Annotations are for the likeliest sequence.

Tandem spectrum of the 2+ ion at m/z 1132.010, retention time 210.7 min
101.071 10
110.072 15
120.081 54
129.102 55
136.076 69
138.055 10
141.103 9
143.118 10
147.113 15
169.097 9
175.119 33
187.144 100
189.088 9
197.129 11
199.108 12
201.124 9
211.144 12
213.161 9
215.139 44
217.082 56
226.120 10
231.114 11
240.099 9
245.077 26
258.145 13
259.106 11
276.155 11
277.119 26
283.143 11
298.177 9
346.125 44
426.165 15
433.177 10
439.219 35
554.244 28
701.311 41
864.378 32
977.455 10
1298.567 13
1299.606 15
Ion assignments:
  147.113 y1
  276.155 y2
  439.219 y3
  554.244 y4
  701.311 y5
  864.378 y6
  977.455 y7
  215.139 b2
  129.102 y1-H2O
  258.145 y2-H2O
  197.129 b2-H2O
  298.177 b3-H2O
  187.144 a2
  189.088 int. TD-CO
  217.082 int. TD
  245.077 int. DE
  259.106 int. EF-H2O
  277.119 int. EF
  346.125 int. TDE
  426.165 int. YFD
  101.071 imm(Q)
  120.081 imm(F)
  136.076 imm(Y)
Best candidate: TITDEFEQGTYIYFDYEK picked at isotope +1
Confidence in the match: 0.90
Elemental formula: C105H144N20O36; Explained intensity: 78%; Backbone bonds with an ion: 8 of 17; Species: Homo sapiens

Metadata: Derived from Homo sapiens. Sample conditions: strain: HUVEC (primary human umbilical vein endothelial cells); material: endothelial cells; treatment: interleukin 1-beta; extract: nuclear protein fraction; method: label-free DDA, Q Exactive. Protease for the digest: trypsin. Precursor fragmentation: HCD.